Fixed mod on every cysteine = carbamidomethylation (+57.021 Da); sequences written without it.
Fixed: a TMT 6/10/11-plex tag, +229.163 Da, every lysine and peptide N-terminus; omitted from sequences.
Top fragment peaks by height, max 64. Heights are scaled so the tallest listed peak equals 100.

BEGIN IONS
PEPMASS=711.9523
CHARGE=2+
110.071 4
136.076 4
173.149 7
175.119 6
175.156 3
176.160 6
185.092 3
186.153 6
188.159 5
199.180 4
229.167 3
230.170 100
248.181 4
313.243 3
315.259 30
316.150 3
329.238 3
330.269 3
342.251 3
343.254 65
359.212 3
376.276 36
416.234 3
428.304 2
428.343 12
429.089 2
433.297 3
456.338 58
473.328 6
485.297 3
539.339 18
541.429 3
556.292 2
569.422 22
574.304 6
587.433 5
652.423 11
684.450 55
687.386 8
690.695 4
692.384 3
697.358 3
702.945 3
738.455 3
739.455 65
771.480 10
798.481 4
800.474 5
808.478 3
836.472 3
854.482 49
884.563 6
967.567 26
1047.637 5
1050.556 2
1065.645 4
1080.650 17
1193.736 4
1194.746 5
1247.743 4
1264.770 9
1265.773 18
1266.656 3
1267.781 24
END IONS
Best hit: ILIDSIYK - secure, 99%
PTMs: only the fixed ones
Elemental formula: C62[13C]8H117N11[15N]2O17
Precursor error: +0.1 ppm
Share of listed intensity explained: 75%
Bonds covered: 7 of 7
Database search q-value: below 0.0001
Protein match: Phosphoinositide phospholipase C (Plch1, A0A096MJ91)
Protein positions: 64-71
Neutral mass: 1421.890 Da
Order taken from the database: none
Interpreted peaks:
230.170,intact tag
343.254,b1
739.455,y4
456.338,b2
684.450,b4
854.482,y5
376.276,y1
315.259,a1
967.567,y6
569.422,b3
539.339,y2
1080.650,y7
428.343,a2
652.423,y3
771.480,b5
884.563,b6
1047.637,b7
136.076,immonium Y
541.429,a3
702.945,precursor-H2O²⁺
836.472,y5-H2O
316.150,internal IDS

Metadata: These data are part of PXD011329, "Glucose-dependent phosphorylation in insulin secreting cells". Biological source: Rattus norvegicus. Sample details: strain: INS-1E; material: cell lysate; medium: Krebs-Ringer bicarbonate HEPES buffer; multiplexed conditions: high glucose 16.7 mM and low glucose 2.5 mM at 5, 30 and 60 min. Proteins were digested with trypsin. The experiment used LTQ Orbitrap Elite as its mass spectrometer.